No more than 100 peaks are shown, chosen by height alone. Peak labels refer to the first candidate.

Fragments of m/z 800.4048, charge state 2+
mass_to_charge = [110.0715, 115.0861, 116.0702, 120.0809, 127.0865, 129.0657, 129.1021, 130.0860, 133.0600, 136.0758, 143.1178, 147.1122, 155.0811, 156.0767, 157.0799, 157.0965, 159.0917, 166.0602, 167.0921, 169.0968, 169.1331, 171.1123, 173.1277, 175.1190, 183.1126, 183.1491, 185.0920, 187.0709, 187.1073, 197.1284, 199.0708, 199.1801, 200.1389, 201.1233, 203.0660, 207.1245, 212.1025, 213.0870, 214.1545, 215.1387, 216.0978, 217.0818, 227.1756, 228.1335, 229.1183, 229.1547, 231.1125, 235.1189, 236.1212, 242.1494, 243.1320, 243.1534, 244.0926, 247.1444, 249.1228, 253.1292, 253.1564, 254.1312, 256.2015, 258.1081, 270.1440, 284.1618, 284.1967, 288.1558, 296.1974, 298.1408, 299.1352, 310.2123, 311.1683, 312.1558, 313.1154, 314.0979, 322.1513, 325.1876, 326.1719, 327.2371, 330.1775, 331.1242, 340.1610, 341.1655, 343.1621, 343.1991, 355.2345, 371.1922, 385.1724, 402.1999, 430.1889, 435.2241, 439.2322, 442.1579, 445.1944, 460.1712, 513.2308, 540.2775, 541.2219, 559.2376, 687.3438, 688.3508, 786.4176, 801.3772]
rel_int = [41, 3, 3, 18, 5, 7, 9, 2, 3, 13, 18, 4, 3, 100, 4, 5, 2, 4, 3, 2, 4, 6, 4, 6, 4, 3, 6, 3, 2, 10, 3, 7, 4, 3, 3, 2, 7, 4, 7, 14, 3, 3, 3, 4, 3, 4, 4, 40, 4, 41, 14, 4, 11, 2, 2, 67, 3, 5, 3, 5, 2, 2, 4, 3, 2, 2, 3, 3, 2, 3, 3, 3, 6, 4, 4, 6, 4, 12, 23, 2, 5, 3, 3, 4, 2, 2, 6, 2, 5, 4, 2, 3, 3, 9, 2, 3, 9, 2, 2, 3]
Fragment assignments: y1 = 156.0767; y2 = 253.1292; y3 = 340.1610; y4 = 439.2322; y5 = 540.2775; y6 = 687.3438; y7 = 786.4176; b2 = 129.0657; b3 = 242.1494; b4 = 355.2345; y2-H2O = 235.1189; y3-H2O = 322.1513; a3 = 214.1545; a4 = 327.2371; int GI-CO = 143.1178; int SP-CO = 157.0965; int VS-H2O = 169.0968; int GI = 171.1123; int TV-CO = 173.1277; int TV-H2O = 183.1126; int SP = 185.0920; int VS = 187.1073; int ES-H2O = 199.0708; int IL-CO = 199.1801; int QV-CO = 200.1389; int TV = 201.1233; int SD = 203.0660; int LE-CO = 215.1387; int DQ-CO = 216.0978; int ES = 217.0818; int IL = 227.1756; int QV = 228.1335; int FT-H2O = 231.1125; int LE = 243.1320; int DQ = 244.0926; int VF = 247.1444; int FT = 249.1228; int TVS-H2O = 270.1440; int VSP = 284.1618; int GIL = 284.1967; int TVS = 288.1558; int SDQ-H2O = 313.1154; int SDQ = 331.1242; int DQV = 343.1621; int FTVS = 435.2241; int LESD = 445.1944; Imm-H = 110.0715; Imm-F = 120.0809; y1 M+1 = 157.0799; y2-H2O M+1 = 236.1212; b3 M+1 = 243.1534; y2 M+1 = 254.1312; y3 M+1 = 341.1655; y6 M+1 = 688.3508
Rank 1: AGILESDQVFTVSPH
Confidence: 0.99
Runners-up: none
Modifications: none
Calculated mass: 1598.7940 Da
Precursor mass error: +0.6 ppm
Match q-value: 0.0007
Neutral mass: 1598.795 Da
Peptide ends: one end was not made by the enzyme

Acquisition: Digestion of the proteins employed trypsin. Fragmented using HCD.